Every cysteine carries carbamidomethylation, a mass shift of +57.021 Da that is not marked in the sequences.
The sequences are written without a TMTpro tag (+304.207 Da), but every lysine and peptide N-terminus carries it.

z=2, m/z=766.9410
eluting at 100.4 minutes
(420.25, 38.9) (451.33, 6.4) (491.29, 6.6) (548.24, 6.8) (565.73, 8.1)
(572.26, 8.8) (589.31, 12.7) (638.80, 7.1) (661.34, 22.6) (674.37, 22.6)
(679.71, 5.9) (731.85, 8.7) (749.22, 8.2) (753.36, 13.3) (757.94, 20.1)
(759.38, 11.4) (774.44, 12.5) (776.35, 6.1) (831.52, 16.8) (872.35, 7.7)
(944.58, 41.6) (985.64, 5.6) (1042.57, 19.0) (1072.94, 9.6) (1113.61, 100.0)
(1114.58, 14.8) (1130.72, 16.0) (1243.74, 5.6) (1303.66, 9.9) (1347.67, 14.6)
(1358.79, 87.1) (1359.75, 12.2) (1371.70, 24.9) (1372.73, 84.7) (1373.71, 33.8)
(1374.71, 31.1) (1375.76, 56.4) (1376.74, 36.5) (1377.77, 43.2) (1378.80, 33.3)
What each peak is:
| m/z | ion |
|---|---|
| 589.31 | y4 |
| 759.38 | y6 +GI |
| 872.35 | y7 +L |
| 985.64 | y8 +L |
| 1042.57 | y9 +G |
| 1113.61 | y10 +A |
| 420.25 | b1 +D |
| 491.29 | b2 +A |
| 548.24 | b3 +G |
| 661.34 | b4 +L |
| 774.44 | b5 +L |
| 831.52 | b6 +G |
| 944.58 | b7 +I |
| 1130.72 | b8 +W |
| 1243.74 | b9 +L |
| 1358.79 | b10 +D |
| 572.26 | y4-NH3 |
| 757.94 | precursor-H2O(2+) |
| 1114.58 | y10 M+1 |
| 1359.75 | b10 M+1 |
Top hit: DAGLLGIWLDR [confident]
Calculated monoisotopic mass: 1531.8683 Da
Mass error: -0.6 ppm
Explained intensity: 50%
Taxon: Streptomyces formicae
Observed mass: 1531.867 Da
Residues whose order the peaks leave open: none

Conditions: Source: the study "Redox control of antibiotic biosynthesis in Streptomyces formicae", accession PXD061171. The biological material was derived from Streptomyces formicae. Recorded for this sample: material: whole-cell biomass; medium: SFM agar; time: 5 days growth. Proteins were digested with trypsin. MS2 spectra: CID, acquired on Orbitrap Eclipse. Fragments were measured at unit resolution, so match them within 0.5 m/z.